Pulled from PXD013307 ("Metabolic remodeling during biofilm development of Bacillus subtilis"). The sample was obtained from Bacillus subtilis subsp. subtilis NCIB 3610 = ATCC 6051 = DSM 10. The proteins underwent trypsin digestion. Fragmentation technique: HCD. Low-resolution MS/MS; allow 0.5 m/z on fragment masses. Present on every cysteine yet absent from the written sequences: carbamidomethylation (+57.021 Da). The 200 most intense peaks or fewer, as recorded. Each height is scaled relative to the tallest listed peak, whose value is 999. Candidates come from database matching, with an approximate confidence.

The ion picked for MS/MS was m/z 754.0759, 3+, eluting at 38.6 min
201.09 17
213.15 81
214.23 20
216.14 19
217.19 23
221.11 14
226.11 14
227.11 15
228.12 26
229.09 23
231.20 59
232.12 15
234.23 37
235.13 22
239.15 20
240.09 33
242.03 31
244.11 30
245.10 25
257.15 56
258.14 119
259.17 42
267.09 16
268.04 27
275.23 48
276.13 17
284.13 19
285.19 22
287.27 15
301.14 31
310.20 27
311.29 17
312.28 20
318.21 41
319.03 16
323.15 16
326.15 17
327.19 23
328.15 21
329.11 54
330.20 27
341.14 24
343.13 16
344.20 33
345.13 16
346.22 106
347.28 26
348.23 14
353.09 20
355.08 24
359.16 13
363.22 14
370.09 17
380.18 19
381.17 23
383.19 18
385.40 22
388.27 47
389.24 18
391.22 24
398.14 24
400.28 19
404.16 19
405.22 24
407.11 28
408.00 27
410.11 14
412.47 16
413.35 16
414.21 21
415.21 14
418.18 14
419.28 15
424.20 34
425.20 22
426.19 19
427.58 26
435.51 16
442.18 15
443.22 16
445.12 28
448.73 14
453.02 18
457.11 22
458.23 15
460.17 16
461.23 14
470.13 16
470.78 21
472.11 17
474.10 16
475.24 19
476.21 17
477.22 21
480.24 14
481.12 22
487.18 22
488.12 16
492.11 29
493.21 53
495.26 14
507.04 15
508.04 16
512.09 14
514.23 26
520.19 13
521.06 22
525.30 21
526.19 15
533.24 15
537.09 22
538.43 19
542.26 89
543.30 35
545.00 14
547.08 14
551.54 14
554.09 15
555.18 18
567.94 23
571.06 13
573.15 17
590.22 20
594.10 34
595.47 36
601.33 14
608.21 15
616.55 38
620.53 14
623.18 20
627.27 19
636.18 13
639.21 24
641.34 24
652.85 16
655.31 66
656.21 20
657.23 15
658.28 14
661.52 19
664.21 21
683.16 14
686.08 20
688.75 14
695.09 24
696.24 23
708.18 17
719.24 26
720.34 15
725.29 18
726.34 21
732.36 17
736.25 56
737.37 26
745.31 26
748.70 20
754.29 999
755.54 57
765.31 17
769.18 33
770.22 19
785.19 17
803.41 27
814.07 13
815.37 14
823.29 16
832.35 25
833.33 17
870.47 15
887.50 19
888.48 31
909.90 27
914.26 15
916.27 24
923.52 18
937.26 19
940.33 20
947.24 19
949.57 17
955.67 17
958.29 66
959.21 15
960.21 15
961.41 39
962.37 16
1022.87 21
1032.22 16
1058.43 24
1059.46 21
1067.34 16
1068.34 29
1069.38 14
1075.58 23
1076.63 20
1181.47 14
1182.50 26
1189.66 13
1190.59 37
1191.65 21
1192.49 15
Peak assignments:
275.23	y2 +QK
388.27	y3 +I
616.55	y5 +EV
832.35	y7 +TD
1075.58	y9 +DK
538.43	y9²⁺
1190.59	y10 +D
803.41	y14²⁺
958.29	y17²⁺ +PVL
346.22	b2 +K[Butyryl]F
443.22	b3 +P
542.26	b4 +V
655.31	b5 +L
870.47	b7 +NT
887.50	b15²⁺
257.15	y2-H2O
258.14	y2-NH3
318.21	a2
543.30	b4 iso1
656.21	b5 iso1
833.33	y7 iso1
1191.65	y10 iso1
Proposed peptides: {"K[Butyryl]FPVLNTSIDDKTDEVIQK": "probable"}
Modifications: butyrylation on K1; Elemental formula: C101H166N24O34; Precursor error: +2.7 ppm; Species: Bacillus subtilis; Measured neutral mass: 2259.206 Da; Order taken from the database: K1-F2, N6-T7, S8-I9, D11-K12, T13-D14, Q18-K19